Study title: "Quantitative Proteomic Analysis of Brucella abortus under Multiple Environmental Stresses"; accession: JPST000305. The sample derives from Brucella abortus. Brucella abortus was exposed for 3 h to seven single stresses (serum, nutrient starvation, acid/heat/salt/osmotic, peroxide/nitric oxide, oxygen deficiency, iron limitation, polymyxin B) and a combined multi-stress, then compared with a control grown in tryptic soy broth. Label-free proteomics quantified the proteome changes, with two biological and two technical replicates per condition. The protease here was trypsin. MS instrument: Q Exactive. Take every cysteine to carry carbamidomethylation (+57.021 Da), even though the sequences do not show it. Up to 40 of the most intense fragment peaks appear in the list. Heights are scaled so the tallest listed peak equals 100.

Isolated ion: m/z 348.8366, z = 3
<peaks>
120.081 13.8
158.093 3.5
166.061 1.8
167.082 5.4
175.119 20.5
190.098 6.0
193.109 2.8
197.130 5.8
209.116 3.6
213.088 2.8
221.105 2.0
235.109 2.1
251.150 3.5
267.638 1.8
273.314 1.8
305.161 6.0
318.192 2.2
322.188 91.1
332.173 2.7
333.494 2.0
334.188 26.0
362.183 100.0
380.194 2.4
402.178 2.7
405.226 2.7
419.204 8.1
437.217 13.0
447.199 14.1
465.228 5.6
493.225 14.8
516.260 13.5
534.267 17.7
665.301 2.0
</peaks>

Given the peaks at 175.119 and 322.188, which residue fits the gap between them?
The difference is 147.069, which corresponds to phenylalanine (F), residue mass 147.068.

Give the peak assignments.
ion	m/z
y1 +R	175.119
y2 +F	322.188
y3 +D	437.217
y4 +P	534.267
y4^2	267.638
b3 +ELH	380.194
y1-NH3	158.093
y2-NH3	305.161
y3-H2O	419.204
y4-H2O	516.260
b3-H2O	362.183
b4-H2O	493.225
internal PD	213.088
internal LH	251.150
immonium F	120.081

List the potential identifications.
ELHMPDFR
Match probability: 0.99
Alternatives: none in contention

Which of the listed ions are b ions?
b3.

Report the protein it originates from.
Probable phosphoketolase (BAB2_0836, Q2YK44), residues 371 to 378.

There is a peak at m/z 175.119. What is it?
m/z 175.119: y1, the last residue (R), charge 1+.

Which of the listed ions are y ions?
y1, y2, y3 and y4.